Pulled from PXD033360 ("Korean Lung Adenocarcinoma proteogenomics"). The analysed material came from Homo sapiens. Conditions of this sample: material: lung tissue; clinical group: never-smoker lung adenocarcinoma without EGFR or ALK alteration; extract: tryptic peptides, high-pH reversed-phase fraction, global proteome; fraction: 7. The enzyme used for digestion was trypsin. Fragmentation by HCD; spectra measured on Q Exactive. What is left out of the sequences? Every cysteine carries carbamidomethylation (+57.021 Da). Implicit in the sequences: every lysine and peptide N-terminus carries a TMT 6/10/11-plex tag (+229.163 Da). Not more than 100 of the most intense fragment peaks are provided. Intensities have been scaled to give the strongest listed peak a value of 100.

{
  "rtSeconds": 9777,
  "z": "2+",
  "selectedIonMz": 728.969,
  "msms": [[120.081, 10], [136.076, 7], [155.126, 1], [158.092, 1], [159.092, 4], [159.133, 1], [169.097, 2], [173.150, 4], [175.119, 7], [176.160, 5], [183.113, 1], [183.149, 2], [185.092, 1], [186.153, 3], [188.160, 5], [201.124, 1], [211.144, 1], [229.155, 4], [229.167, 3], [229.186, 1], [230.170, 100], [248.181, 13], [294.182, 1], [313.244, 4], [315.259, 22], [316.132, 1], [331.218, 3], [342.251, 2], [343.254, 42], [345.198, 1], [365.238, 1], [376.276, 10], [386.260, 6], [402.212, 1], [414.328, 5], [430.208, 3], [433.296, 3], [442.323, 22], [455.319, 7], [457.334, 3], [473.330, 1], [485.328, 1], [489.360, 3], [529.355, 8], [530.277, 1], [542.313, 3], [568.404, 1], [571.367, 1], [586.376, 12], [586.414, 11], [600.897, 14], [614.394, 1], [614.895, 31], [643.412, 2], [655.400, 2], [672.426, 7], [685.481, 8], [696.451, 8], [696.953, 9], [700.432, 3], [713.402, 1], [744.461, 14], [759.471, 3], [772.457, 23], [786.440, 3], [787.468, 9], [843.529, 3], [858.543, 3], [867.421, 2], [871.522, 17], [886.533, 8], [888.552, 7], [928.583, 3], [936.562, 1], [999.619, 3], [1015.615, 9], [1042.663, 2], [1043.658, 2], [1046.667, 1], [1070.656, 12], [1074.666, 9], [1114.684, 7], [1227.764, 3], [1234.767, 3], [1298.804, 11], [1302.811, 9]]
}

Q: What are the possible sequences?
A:
1) LVSGWVKPI [99%]

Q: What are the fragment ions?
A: 159.092 [W immonium], 211.144 [y2-18], 229.155 [y2], 230.170 [cleaved tag], 315.259 [a1], 343.254 [b1], 414.328 [a2], 430.208 [internal-VSGW], 442.323 [b2], 529.355 [b3], 568.404 [y3-18], 586.376 [b4], 586.414 [y3], 614.895 [b7(2+)], 643.412 [internal-WVK], 685.481 [y4], 700.432 [internal-GWVK], 744.461 [a5], 772.457 [b5], 843.529 [a6], 871.522 [b6], 928.583 [y6], 1015.615 [y7], 1114.684 [y8]

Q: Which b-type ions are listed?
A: b1, b2, b3, b4, b5, b6 and b7.

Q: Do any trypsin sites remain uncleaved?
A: No missed sites.